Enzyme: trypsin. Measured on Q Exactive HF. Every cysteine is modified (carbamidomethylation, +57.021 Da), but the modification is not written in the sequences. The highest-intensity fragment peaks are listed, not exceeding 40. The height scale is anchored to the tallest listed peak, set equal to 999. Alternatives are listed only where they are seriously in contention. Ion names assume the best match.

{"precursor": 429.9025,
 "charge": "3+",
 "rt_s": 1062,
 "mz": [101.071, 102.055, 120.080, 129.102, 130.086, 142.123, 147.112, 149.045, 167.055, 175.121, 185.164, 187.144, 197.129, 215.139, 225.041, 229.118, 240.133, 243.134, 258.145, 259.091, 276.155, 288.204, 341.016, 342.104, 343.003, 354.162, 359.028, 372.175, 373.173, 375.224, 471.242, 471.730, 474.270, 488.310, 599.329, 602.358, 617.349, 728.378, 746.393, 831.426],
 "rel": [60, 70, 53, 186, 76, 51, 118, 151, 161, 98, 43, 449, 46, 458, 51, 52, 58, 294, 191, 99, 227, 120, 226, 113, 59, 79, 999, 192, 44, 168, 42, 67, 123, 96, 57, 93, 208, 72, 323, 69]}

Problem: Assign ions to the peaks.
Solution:
mz,ion
175.12,y1 +R
288.20,y2 +I
474.27,y4 +GE
602.36,y5 +K
831.43,y7 +ND
215.14,b2 +TI
471.73,y8-H2O^2
197.13,b2-H2O
187.14,a2
102.06,imm. E

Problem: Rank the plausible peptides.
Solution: TIIENDKGEIR (99%)

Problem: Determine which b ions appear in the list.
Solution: b2.

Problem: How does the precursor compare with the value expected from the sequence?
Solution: The theoretical value, m/z 429.9016, yields a relative error of +2.0 ppm.

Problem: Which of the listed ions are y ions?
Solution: y1, y2, y4, y5 and y7.